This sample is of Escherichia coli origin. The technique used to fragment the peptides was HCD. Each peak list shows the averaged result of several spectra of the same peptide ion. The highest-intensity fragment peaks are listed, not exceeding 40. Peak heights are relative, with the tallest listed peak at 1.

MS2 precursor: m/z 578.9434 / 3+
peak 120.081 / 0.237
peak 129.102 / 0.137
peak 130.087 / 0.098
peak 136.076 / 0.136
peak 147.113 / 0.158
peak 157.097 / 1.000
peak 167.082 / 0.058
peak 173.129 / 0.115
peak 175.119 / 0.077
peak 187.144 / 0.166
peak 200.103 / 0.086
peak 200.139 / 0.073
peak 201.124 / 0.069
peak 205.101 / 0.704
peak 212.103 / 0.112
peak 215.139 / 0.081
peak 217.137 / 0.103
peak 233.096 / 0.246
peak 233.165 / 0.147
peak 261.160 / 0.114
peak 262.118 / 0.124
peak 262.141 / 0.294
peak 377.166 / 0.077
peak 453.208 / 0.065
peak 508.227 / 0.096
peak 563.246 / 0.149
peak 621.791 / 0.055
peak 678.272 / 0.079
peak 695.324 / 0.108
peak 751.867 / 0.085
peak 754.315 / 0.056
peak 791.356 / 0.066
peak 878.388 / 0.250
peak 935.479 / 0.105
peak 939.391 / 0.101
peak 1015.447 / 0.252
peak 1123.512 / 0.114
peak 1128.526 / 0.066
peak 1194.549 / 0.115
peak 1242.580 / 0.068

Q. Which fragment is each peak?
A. 147.11 -> y1; 262.14 -> y2; 377.17 -> y3; 563.25 -> y4; 678.27 -> y5; 791.36 -> y6; 878.39 -> y7; 1015.45 -> y8; 508.23 -> y8++; 1128.53 -> y9; 1242.58 -> y10; 621.79 -> y10++; 695.32 -> y11++; 751.87 -> y12++; 233.10 -> b2; 129.10 -> y1-H2O; 130.09 -> y1-NH3; 205.10 -> a2; 173.13 -> internal SL-CO; 201.12 -> internal SL; 233.17 -> internal LF-CO; 261.16 -> internal LF; 262.12 -> internal FN; 453.21 -> internal HSLD; 120.08 -> immonium F

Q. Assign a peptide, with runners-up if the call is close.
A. TMLFNIHSLDWDDK (prob. 99%)

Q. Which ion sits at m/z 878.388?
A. It is y7 at m/z 878.388: the last 7 residues (SLDWDDK), charge 1+.

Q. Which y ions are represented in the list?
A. y1, y2, y3, y4, y5, y6, y7, y8, y9, y10, y11 and y12.